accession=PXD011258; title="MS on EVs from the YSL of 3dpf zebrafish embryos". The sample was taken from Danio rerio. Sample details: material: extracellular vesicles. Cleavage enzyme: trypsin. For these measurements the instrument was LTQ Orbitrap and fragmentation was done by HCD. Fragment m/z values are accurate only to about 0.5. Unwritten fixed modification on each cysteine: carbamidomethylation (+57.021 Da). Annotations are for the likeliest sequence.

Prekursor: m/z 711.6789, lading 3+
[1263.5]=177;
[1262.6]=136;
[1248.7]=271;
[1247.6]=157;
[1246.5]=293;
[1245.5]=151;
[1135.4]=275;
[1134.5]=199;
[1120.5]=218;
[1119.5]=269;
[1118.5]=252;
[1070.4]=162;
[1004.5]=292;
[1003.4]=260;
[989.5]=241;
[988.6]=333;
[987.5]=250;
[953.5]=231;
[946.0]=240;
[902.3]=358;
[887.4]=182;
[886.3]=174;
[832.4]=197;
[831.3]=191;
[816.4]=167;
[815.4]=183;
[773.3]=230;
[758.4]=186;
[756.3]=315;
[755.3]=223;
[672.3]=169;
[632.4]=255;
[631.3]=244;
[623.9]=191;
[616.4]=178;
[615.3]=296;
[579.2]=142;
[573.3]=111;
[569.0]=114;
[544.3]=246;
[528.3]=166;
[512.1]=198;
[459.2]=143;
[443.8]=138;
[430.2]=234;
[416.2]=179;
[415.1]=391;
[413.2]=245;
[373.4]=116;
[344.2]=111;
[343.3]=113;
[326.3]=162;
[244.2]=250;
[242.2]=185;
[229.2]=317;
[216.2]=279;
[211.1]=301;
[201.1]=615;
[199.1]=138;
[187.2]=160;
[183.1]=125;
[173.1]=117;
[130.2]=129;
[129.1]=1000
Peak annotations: 413.2 -> y3 +HEK, 544.3 -> y4 +M, 615.3 -> y5 +A, 815.4 -> y7 +SL, 886.3 -> y8 +A, 443.8 -> y8^2+, 1134.5 -> y10 +M[Oxidation]T, 1262.6 -> y11 +Q, 229.2 -> b2 +[Acetyl]-VS, 415.1 -> b4 +AD, 528.3 -> b5 +L, 758.4 -> b7 +ET, 129.1 -> y1-H2O, 211.1 -> b2-H2O, 201.1 -> a2, 987.5 -> y9 or y18-H2O^2+
Top candidate: [Acetyl]-VSADLETIQM[Oxidation]TASLAMHEK
Estimated probability: 75%
Could also be: [Acetyl]-VSADLETIQMTASLAM[Oxidation]HEK 15%
Protein: Vitellogenin 4 precursor (vtg4, A0A8M1NAN4) | Residues: 406-424 | Species: Danio rerio | Observed mass: 2132.015 Da